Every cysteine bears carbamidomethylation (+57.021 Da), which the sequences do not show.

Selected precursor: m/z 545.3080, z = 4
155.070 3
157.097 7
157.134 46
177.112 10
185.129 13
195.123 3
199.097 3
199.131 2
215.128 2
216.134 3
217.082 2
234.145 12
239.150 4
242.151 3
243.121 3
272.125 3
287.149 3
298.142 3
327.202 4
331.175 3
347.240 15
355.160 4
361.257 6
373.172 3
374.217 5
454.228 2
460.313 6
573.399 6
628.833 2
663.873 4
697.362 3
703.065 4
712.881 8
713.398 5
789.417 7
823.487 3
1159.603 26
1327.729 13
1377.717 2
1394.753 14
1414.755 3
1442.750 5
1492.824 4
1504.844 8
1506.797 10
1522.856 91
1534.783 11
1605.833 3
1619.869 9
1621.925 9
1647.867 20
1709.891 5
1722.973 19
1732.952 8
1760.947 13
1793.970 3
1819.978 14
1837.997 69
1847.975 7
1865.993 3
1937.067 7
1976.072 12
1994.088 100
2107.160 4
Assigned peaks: -
Best match: unknown
Measured neutral mass: 2177.203 Da

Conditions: Source organism: Arabidopsis thaliana. Sample conditions: strain: Col-0; material: root; treatment: biotin 150 µM, 1 h; extract: streptavidin pull-down of biotinylated proteins. The protein sample was treated with trypsin for digestion. Spectra were acquired on Q Exactive HF. Peaks come from MaxQuant's processed lists, in which most multiply charged fragments are given as 1+.